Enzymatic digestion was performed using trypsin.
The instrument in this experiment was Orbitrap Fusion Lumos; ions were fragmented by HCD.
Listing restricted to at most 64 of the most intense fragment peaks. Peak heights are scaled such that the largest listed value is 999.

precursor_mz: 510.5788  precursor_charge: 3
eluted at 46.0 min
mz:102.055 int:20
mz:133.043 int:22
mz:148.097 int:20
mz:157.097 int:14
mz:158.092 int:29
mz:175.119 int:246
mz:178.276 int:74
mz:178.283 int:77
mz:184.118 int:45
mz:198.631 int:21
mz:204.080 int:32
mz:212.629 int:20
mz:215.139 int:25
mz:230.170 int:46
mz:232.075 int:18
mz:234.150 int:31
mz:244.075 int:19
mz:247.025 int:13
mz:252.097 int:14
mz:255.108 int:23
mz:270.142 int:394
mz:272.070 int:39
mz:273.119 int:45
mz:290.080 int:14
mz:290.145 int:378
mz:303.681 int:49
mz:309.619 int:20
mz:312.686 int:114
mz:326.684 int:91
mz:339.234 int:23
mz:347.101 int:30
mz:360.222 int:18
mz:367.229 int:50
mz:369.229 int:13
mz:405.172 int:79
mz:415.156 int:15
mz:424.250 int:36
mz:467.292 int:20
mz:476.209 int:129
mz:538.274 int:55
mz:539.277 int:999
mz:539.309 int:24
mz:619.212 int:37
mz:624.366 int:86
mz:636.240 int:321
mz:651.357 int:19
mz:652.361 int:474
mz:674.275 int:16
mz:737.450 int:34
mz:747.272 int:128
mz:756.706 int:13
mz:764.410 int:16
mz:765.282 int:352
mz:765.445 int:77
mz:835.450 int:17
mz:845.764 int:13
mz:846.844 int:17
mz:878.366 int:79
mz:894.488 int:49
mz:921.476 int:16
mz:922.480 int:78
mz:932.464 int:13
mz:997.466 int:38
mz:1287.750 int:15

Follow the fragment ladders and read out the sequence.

A neutral mass of 1528.715 Da follows from the precursor at m/z 510.5788 with charge 3+.

y ladder from the C-terminus, baseline water + proton = 19.018:
y1 175.119: +156.101 = R
y2 290.145: +115.026 = D
y3 405.172: +115.027 = D
y4 476.209: +71.037 = A
y5 636.240: +160.031 = C(+57.02)
y6 765.282: +129.042 = E
y7 878.366: +113.084 = L/I
Gap between the last y ion and the whole peptide (MH+): 651.36 = a gap (residues unknown)

b series (read from the N-terminus; start 1.007, a proton):
b1 367.229: +366.222 = H with the terminal +229.16
b2 424.250: +57.021 = G
b3 539.277: +115.027 = D
b4 652.361: +113.084 = L/I
b5 765.445: +113.084 = L/I
b6 894.488: +129.043 = E

Record: peptide [TMT6plex]-HGDLLEC[Carbamidomethyl]ADDR, matched; mass 1528.714 Da, calculated. Note that the steps do not separate L from I.

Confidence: 0.99
Matched peaks: 102.055 -> E immonium, 133.043 -> C(cam) immonium, 158.092 -> y1-NH3, 175.119 -> y1, 184.118 -> b1^2, 204.080 -> C[Carbamidomethyl]A-CO internal, 212.629 -> b2^2, 230.170 -> intact tag, 232.075 -> C[Carbamidomethyl]A internal, 270.142 -> b3^2, 272.070 -> EC[Carbamidomethyl]-H2O internal, 273.119 -> y2-NH3, 290.080 -> EC[Carbamidomethyl] internal, 290.145 -> y2, 309.619 -> y5-H2O^2, 326.684 -> b4^2, 339.234 -> a1, 347.101 -> C[Carbamidomethyl]AD internal, 367.229 -> b1, 405.172 -> y3, 424.250 -> b2, 476.209 -> y4, 539.277 -> b3, 619.212 -> y5-NH3, 624.366 -> a4, 636.240 -> y5, 652.361 -> b4, 737.450 -> a5, 747.272 -> y6-H2O, 765.282 -> y6, 765.445 -> b5, 878.366 -> y7, 894.488 -> b6